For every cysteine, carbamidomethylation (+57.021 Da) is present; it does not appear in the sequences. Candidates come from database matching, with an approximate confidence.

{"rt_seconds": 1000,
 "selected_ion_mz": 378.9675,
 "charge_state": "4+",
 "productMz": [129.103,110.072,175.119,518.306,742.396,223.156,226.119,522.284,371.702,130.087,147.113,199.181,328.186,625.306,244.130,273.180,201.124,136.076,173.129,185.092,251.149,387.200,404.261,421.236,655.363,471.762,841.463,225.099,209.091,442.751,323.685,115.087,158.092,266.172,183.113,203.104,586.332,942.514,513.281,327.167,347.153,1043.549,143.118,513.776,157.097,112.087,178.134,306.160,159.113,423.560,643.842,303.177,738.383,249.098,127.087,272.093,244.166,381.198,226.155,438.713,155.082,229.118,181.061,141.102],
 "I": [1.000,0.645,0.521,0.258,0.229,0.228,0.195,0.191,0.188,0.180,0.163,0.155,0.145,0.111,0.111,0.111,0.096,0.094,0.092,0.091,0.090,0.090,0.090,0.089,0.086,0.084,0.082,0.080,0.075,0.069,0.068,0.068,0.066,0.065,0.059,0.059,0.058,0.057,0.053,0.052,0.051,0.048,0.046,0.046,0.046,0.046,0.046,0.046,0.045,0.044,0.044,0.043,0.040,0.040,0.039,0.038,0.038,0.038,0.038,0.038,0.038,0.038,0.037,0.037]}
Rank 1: LLDKTTVSHNTKR (confidence 0.99)
Molecular formula: C64H113N21O21
Monoisotopic mass: 1511.8420 Da
Share of listed intensity explained: 52%
Bonds covered: 10 of 12
From protein: NADH-cytochrome b5 reductase 1 (CYB5R1, Q9UHQ9)
Protein positions: 51-63
Species: Homo sapiens
Measured neutral mass: 1511.841 Da
Residues the ladder does not order: T11-K12
Annotation:
ion	m/z
imm H	110.072
imm R-NH3	112.087
y1-NH3	158.092
internal-TV-CO	173.129
y1	175.119
internal-TV-H2O	183.113
internal-TT-H2O	185.092
a2	199.181
internal-TV	201.124
internal-TT	203.104
internal-SH	225.099
internal-LD	229.118
internal-DK	244.130
y5++	328.186
y6++	371.702
y3	404.261
y7++	421.236
y8++	471.762
y9-H2O++	513.281
y9-NH3++	513.776
y4	518.306
y9++	522.284
y10++	586.332
y11++	643.842
y5	655.363
y6	742.396
y7	841.463
y8	942.514

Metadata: Organism: Homo sapiens. Recorded for this sample: material: prostate tissue; clinical group: benign prostatic hyperplasia. Digestion of the proteins employed trypsin. The fragmentation method was HCD, and the measurements were made on Q Exactive.